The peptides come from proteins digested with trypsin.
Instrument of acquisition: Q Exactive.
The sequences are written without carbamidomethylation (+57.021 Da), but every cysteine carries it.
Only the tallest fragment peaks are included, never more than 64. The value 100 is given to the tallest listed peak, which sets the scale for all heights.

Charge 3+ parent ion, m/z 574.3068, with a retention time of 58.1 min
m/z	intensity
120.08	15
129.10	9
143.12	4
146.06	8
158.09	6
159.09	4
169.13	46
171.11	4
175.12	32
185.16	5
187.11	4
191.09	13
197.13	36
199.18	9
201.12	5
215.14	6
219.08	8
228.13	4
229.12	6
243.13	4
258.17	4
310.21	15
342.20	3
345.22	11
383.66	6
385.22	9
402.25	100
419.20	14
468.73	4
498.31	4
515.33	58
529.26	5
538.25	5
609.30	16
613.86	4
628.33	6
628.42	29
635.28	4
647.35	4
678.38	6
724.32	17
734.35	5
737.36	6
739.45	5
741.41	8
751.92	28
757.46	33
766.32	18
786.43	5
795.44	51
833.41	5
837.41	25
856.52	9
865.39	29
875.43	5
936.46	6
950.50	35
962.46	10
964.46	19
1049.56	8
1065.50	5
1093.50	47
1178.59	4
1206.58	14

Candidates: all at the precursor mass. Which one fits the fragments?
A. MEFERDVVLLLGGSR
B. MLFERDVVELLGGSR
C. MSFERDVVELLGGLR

Answer: C
Matches (b and y ions) = 2 for A, 2 for B and 18 for C.

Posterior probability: 99%
Assignments: {"175.12": "y1", "345.22": "y3", "402.25": "y4", "515.33": "y5", "258.17": "y5^2", "757.46": "y7", "856.52": "y8", "613.86": "y11^2", "678.38": "y12^2", "751.92": "y13^2", "795.44": "y14^2", "219.08": "b2", "766.32": "b6", "383.66": "b6^2", "865.39": "b7", "964.46": "b8", "1093.50": "b9", "1206.58": "b10", "158.09": "y1-17", "385.22": "y4-17", "498.31": "y5-17", "739.45": "y7-18", "786.43": "y14-18^2", "191.09": "a2", "936.46": "a8", "1065.50": "a9", "1178.59": "a10", "143.12": "int. LG-28", "171.11": "int. LG", "201.12": "int. VE-28", "215.14": "int. EL-28", "228.13": "int. LGG", "229.12": "int. VE", "243.13": "int. EL", "342.20": "int. VEL", "120.08": "immonium F"}